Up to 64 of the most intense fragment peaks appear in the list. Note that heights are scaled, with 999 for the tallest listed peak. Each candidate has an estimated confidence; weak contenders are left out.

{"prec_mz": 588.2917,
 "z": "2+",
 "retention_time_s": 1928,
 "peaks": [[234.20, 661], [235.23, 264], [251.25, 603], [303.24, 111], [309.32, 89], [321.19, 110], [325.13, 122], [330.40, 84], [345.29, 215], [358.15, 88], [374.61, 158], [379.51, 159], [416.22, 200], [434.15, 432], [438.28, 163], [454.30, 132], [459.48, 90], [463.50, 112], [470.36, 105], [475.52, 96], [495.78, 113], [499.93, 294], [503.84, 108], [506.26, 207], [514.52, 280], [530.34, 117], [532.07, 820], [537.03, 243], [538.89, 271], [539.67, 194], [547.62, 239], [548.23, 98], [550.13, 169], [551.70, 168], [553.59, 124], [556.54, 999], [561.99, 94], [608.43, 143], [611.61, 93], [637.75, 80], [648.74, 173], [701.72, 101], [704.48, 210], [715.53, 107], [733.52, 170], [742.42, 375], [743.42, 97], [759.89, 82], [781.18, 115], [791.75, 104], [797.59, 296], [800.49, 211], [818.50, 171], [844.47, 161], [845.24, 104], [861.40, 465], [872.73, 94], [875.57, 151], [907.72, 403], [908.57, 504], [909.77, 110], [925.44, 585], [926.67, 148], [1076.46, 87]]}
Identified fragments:
234.20  y2
251.25  b2
303.24  y3-H2O
321.19  y3
434.15  y4
532.07  y9²⁺
742.42  b6
743.42  b6+i
797.59  y7
925.44  y8
Peptide call: LHQM[Oxidation]TDLSSK (98%)
Theoretical neutral mass: 1174.5652 Da; Matched intensity: 29%; Source protein: Heat shock 70 kDa protein 12A (HSPA12A, A0AAA9RXG1); Protein positions: 268-277

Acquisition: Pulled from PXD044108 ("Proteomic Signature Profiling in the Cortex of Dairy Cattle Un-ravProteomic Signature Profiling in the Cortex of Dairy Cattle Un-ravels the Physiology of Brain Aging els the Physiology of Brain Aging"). Source species: Bos taurus. Recorded for this sample: material: brain cortex; health: healthy; treatment: adult (7-12 years). Proteins were subjected to digestion with trypsin. Instrument: LTQ Orbitrap; fragmentation: CID. Expect fragment mass errors of up to 0.5 m/z.